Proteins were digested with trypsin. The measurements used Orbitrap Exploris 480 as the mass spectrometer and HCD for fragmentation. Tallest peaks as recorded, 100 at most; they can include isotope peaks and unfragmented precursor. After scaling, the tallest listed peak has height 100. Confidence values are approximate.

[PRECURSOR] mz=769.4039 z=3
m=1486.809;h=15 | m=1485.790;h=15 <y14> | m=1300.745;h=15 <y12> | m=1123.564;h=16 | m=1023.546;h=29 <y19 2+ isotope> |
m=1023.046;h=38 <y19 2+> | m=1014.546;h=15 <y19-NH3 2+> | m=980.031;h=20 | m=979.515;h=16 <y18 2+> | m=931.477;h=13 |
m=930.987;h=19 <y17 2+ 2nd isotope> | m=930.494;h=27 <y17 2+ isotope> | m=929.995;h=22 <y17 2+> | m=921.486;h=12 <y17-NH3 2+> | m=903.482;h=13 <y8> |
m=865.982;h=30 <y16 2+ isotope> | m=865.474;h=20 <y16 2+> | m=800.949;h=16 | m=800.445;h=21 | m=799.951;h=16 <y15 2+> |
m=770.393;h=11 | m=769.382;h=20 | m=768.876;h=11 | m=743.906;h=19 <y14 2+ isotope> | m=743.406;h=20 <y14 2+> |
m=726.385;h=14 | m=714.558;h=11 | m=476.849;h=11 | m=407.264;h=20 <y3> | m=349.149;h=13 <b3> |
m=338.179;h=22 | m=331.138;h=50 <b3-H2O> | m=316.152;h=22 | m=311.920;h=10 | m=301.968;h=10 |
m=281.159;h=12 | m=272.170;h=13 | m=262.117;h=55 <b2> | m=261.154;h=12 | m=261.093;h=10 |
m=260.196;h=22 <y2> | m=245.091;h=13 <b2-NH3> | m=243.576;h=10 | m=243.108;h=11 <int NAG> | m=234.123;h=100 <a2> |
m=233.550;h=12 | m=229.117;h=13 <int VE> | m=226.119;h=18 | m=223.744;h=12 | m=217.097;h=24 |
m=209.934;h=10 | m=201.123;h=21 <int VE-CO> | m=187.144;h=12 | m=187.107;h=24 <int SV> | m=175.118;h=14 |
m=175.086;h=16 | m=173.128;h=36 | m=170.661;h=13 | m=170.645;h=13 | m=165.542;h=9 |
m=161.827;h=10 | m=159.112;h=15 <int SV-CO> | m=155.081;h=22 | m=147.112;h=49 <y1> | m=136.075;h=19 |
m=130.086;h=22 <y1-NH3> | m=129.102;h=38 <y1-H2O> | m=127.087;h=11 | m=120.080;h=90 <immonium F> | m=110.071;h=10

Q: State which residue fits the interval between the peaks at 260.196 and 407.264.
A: The gap comes to 147.068. The residue that fits is phenylalanine (F), residue mass 147.068.

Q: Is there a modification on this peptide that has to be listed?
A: Negative.

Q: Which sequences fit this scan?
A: NFSVEMINAGLARPNGIDFLK, high

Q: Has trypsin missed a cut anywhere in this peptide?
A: No, none.